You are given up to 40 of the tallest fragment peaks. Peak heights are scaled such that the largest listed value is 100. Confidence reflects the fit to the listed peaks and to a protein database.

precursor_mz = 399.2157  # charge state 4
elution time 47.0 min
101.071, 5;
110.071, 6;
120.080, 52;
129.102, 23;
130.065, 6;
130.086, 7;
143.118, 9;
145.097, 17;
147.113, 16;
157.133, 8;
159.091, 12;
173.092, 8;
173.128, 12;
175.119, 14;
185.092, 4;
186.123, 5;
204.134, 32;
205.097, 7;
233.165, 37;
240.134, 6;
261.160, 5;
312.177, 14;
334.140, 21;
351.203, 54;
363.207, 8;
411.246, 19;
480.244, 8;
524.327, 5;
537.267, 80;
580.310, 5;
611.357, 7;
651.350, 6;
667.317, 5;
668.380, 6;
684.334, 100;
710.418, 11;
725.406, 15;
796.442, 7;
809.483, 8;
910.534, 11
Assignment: EKPSWGLAGGSLVHR
Confidence: 0.90
PTMs: none | Elemental formula: C71H112N22O20 | Theoretical neutral mass: 1592.8423 Da | Mass error: -5.4 ppm | Intensity explained: 19% | Protein: WD domain, G-beta repeat-containing protein (TGME49_315140, A0A125YYT5) | Location: 130-144 | Species: Toxoplasma gondii | Measured neutral mass: 1592.834 Da | Order not shown by the fragments: E1-L7
Assigned peaks: [(110.071, "immonium H"), (159.091, "immonium W"), (175.119, "y1+"), (240.134, "b2-H2O+"), (312.177, "y2+"), (363.207, "y7++"), (411.246, "y3+"), (524.327, "y4+"), (611.357, "y5+"), (651.350, "y6-NH3+"), (667.317, "b6-H2O+"), (668.380, "y6+"), (725.406, "y7+"), (796.442, "y8+")]
Apparently also in the isolation window: IFGEFGK [z=2] - y1+ 147.113, y2+ 204.134, b2+ 261.160, y3+ 351.203, y4+ 480.244, y5+ 537.267, y6+ 684.334

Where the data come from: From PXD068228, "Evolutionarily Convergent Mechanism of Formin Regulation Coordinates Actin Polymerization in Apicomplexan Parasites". The sample was sourced from Toxoplasma gondii ME49. Sample details: strain: ME49; extract: in-gel tryptic digest. Proteins were proteolysed with trypsin. Acquisition was done on Orbitrap Eclipse.